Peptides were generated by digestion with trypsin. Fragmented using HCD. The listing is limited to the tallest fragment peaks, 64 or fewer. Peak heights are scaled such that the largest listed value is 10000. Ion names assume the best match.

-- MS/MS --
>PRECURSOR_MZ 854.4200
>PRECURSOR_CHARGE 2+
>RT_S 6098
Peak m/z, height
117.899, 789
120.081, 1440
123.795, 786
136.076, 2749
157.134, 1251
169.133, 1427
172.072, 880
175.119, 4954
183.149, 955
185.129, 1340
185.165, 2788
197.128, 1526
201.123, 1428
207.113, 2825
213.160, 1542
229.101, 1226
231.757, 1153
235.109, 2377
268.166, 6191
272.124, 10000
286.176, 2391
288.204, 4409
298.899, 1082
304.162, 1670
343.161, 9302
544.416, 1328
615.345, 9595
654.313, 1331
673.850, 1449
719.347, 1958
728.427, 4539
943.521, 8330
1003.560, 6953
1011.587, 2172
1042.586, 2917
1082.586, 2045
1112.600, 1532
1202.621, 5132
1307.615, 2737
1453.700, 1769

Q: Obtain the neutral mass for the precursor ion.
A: In daltons, 1706.825, from (m/z − 1.00728) × 2.

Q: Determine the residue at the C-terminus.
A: Arginine, R.

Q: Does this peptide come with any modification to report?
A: Yes. Modification(s): carbamylation on the N-terminus and carbamidomethylation on C5.

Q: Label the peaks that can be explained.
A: 175.119: y1 | 304.162: y2 | 615.345: y5 | 728.427: y6 | 943.521: y8 | 1042.586: y9 | 1202.621: y10 | 272.124: b2 | 343.161: b3 | 157.134: internal LA-CO | 185.129: internal LA | 207.113: internal AY-CO | 235.109: internal AY | 136.076: Imm-Y

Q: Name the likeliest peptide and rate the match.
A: [+43.0058]-DLAYC[+57.0215]VSQLPLTER
Assignment confidence: confident

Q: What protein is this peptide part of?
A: Condensin complex subunit 1 (NCAPD2, Q15021), residues 1225 to 1238.